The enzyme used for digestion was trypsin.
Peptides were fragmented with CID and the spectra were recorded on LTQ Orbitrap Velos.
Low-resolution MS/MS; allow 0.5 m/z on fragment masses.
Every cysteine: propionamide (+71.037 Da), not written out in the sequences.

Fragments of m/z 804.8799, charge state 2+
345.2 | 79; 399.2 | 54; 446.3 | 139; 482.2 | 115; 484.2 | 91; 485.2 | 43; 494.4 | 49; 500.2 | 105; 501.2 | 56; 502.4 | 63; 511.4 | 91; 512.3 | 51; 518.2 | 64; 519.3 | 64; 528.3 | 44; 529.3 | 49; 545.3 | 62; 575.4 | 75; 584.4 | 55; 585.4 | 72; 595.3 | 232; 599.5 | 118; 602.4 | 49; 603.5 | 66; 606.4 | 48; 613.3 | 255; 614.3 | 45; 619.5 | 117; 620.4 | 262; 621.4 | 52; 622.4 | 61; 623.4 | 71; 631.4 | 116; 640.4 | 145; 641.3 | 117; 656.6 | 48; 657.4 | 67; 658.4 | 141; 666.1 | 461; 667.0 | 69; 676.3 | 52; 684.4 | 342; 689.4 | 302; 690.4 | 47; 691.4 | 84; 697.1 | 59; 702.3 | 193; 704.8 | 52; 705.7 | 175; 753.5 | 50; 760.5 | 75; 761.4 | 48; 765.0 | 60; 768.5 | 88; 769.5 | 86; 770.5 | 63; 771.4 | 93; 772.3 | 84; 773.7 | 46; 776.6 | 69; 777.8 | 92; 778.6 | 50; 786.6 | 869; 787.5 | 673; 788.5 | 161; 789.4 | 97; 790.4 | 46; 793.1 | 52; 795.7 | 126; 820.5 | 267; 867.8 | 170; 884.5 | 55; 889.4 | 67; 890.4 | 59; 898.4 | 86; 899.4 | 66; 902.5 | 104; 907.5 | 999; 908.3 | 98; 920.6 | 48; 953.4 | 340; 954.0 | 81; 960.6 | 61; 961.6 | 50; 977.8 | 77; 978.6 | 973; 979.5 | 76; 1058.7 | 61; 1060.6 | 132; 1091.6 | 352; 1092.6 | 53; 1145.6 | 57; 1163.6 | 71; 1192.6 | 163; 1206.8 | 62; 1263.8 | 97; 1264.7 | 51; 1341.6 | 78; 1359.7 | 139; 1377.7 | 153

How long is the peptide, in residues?
Peptide length = 15 residues.

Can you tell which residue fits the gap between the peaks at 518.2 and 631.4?
A difference of 113.2 is observed; it matches leucine or isoleucine (L/I), residue mass 113.1.

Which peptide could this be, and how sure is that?
ESEATLASMNETIGR (prob. 0.99)

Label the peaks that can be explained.
345.2  y3
446.3  y4
575.4  y5
689.4  y6
820.5  y7
907.5  y8
978.6  y9
1091.6  y10
1192.6  y11
1263.8  y12
518.2  b5
631.4  b6
702.3  b7
920.6  b9
1163.6  b11
1377.7  b13
960.6  y9-H2O
399.2  b4-H2O
500.2  b5-H2O
613.3  b6-H2O
684.4  b7-H2O
771.4  b8-H2O
902.5  b9-H2O
1145.6  b11-H2O
1359.7  b13-H2O
614.3  b6-H2O isotope
690.4  y6 isotope
908.3  y8 isotope
979.5  y9 isotope
1092.6  y10 isotope

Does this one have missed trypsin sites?
None.

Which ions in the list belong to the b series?
b5, b6, b7, b9, b11 and b13.